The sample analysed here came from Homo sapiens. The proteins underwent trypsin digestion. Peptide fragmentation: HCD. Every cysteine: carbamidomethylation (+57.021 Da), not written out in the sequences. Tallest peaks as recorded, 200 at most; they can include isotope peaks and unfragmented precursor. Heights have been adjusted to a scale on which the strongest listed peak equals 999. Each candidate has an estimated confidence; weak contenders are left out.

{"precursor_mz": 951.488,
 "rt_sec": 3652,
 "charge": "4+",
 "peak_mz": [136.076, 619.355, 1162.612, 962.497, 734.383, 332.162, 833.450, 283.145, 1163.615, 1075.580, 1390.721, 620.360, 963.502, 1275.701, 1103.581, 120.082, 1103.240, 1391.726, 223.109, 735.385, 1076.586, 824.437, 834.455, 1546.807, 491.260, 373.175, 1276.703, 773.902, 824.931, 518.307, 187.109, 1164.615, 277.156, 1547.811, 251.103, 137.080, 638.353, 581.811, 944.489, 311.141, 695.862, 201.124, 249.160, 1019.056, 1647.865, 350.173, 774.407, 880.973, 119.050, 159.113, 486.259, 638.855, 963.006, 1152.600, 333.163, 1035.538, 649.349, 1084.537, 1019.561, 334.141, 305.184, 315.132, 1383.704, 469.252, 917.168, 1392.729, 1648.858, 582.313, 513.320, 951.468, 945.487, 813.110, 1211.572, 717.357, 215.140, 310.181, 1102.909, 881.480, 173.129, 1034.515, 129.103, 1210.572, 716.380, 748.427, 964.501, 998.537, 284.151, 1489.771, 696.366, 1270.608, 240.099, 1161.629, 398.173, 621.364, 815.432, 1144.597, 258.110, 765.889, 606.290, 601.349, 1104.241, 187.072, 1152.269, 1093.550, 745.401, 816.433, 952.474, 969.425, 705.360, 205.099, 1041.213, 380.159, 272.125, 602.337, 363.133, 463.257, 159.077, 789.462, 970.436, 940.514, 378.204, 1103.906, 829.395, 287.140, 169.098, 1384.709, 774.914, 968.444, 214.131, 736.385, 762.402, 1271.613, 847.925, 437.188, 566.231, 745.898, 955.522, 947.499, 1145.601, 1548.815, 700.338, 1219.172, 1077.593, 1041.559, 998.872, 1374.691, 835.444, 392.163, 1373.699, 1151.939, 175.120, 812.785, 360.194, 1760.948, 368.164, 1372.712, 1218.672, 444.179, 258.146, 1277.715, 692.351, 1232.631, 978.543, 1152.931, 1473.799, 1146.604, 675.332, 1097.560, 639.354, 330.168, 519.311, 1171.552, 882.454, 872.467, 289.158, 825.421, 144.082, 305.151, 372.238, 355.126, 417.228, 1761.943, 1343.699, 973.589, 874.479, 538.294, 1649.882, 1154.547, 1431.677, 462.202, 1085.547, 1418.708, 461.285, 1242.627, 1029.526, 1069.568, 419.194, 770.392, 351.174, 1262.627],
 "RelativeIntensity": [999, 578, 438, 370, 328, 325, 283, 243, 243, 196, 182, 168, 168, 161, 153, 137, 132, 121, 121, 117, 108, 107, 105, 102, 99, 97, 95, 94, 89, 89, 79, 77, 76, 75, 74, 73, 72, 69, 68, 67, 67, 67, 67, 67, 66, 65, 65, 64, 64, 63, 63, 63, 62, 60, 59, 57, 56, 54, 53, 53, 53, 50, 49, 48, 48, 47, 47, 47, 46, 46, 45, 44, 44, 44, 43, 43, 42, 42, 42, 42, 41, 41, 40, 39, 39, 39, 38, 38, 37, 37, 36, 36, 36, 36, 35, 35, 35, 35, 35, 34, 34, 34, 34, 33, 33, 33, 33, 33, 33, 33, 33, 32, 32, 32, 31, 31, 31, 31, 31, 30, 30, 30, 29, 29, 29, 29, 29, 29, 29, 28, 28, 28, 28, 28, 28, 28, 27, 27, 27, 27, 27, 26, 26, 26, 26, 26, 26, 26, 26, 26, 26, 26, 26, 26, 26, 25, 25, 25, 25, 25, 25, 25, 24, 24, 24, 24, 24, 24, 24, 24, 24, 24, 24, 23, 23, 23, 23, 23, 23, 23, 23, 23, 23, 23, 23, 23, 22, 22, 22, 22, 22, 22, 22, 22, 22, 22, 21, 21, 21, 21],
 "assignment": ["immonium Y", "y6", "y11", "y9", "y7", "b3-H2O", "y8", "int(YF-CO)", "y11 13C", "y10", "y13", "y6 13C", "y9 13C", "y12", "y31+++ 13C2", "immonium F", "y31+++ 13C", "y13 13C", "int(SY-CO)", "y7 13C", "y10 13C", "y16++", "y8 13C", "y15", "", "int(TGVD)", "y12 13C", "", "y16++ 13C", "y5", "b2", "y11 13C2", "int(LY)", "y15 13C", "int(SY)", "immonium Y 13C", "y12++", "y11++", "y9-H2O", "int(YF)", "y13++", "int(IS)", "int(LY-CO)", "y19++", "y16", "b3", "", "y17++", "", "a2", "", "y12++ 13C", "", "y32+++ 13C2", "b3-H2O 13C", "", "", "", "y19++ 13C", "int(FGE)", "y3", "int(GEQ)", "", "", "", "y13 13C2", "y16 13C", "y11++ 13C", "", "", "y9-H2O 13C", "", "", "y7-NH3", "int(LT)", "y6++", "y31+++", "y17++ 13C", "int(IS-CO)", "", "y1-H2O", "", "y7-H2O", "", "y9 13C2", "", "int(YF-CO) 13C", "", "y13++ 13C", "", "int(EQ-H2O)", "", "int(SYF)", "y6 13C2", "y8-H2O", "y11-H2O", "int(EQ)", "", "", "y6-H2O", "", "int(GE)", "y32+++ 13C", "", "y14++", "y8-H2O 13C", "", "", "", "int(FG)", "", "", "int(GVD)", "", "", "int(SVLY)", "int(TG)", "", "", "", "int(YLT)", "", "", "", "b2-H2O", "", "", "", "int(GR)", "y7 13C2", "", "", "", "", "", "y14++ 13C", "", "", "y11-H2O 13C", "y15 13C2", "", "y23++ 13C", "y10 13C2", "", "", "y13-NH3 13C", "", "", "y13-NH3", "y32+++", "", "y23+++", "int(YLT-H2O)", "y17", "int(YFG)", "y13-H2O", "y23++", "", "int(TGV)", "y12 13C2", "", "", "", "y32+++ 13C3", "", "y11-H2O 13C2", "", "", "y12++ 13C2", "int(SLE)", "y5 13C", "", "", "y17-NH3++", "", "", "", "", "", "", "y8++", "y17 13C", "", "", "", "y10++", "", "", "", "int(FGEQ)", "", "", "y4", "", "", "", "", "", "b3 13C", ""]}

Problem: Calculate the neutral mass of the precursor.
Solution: The m/z less the proton mass (1.00728), all multiplied by 4, is 3801.923 Da.

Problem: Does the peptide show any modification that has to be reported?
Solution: No reportable modification.

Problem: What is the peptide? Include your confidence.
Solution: VSYFGEQEDQALGRSVLYLTGVDISLEVDTGRTGK (prob. 0.99)

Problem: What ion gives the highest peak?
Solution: m/z 136.076 corresponds to immonium Y, i.e. the immonium ion of tyrosine.